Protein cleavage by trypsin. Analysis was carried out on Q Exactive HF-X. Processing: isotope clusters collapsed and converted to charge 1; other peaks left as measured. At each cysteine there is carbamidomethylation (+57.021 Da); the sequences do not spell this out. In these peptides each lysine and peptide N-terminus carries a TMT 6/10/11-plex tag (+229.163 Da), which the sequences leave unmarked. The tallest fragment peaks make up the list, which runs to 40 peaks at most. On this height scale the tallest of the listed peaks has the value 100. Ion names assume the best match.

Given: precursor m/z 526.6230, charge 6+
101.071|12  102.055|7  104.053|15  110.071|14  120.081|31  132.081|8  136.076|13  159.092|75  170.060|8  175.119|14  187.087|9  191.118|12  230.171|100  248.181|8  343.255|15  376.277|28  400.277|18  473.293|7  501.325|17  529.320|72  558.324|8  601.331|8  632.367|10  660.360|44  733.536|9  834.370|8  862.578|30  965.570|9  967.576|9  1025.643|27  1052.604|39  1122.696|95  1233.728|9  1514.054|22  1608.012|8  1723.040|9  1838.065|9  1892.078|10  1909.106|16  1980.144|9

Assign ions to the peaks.
  101.071 imm. Q
  102.055 imm. E
  104.053 imm. M
  136.076 imm. Y
  159.092 imm. W
  230.171 tag ion
  343.255 b1
  376.277 y1
  400.277 b2
  473.293 DK internal
  501.325 a3
  529.320 b3
  632.367 a4
  660.360 b4
  733.536 y2
  862.578 y3
  1025.643 y4
  1122.696 y5
  1233.728 y6-NH3
  1608.012 y7
  1723.040 y8
  1838.065 y9
  1892.078 y10-NH3
  1909.106 y10
  1980.144 y11

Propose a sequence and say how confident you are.
LGEMWNNTAADDKQPYEKK
How sure: secure

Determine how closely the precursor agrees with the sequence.
Against the calculated m/z of 526.6229, the error is +0.1 ppm.

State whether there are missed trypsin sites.
2; cleavage was missed after K13 and K18.

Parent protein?
High mobility group protein B1 (HMGB1, P09429), residues 129 to 147.